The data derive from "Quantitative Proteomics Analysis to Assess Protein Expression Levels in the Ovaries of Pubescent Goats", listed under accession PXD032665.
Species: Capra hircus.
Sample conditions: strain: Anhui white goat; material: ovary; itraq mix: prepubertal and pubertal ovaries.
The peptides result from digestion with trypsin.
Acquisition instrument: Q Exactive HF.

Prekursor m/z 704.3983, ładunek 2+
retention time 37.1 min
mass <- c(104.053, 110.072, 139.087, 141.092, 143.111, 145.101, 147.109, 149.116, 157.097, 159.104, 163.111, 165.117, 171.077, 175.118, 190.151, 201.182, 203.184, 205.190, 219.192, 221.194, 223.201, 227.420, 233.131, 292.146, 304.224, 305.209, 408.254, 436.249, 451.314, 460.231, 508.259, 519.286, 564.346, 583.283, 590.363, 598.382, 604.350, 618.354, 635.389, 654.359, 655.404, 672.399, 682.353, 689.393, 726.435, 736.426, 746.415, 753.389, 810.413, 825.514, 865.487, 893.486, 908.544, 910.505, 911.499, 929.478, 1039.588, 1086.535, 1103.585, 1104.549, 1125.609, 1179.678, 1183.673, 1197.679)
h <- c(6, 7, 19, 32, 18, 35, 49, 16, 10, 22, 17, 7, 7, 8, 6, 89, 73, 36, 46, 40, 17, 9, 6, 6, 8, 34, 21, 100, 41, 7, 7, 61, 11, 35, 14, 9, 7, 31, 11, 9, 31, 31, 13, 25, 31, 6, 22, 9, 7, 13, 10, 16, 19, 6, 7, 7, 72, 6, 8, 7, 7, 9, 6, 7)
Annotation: 451.31 [y1] | 598.38 [y2] | 655.40 [y3] | 726.44 [y4] | 825.51 [y5] | 436.25 [b1] | 583.28 [b2] | 682.35 [b3] | 753.39 [b4] | 810.41 [b5] | 908.54 [y6-64] | 519.29 [b2-64] | 618.35 [b3-64] | 689.39 [b4-64] | 746.42 [b5-64] | 408.25 [a1] | 654.36 [a3] | 672.40 [precursor-64^2] | 104.05 [Imm-M] | 305.21 [intact tag]
Peptide call: (itraq8)-MM(ox)VAGFK(itraq8)
Confidence: 99%
Calculated monoisotopic mass: 1406.7875 Da; Mass error: -3.9 ppm; Neutral mass: 1406.782 Da; Residues whose order the peaks leave open: none